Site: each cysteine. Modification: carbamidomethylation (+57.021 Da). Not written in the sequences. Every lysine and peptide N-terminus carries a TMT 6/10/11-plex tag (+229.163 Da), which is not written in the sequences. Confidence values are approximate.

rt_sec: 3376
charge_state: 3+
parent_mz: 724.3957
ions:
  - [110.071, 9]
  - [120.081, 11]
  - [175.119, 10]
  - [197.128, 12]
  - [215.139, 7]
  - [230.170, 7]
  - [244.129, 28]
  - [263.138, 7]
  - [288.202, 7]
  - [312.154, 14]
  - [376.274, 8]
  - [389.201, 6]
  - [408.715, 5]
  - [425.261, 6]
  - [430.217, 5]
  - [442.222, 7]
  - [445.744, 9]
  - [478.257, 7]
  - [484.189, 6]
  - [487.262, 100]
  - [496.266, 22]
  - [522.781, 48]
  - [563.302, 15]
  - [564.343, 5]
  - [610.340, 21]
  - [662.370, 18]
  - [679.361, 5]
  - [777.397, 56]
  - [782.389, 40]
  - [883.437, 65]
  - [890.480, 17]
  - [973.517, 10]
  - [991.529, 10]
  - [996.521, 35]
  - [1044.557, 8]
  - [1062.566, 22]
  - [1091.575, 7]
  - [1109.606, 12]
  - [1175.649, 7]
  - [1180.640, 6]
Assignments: 110.071 (Imm-H), 120.081 (Imm-F), 175.119 (y1), 197.128 (internal-LT-H2O), 215.139 (internal-LT), 230.170 (whole tag), 288.202 (y2), 425.261 (y3), 442.222 (y8(2+)), 563.302 (b3), 610.340 (y5), 662.370 (b4), 777.397 (b5), 782.389 (y7), 883.437 (y8), 890.480 (b6), 973.517 (b7-H2O), 991.529 (b7), 996.521 (y9), 1044.557 (b8-H2O), 1062.566 (b8), 1109.606 (y10), 1175.649 (b9), 1180.640 (y11)
Sequences that fit:
#1 AFDVDLTALLTGDNAHLR - near certain
Chemical formula: C93[13C]4H156N25[15N]O30
Explained intensity: 60%
Backbone bonds with an ion: 13 of 17
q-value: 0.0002

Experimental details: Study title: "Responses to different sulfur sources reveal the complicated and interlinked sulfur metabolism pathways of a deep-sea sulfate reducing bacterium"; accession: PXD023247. The sample analysed here came from Oceanidesulfovibrio marinus. Sample details: run type: fraction series; strain: CS1; material: cells. Protein cleavage by trypsin. Precursors were fragmented using HCD; instrument: Q Exactive Plus.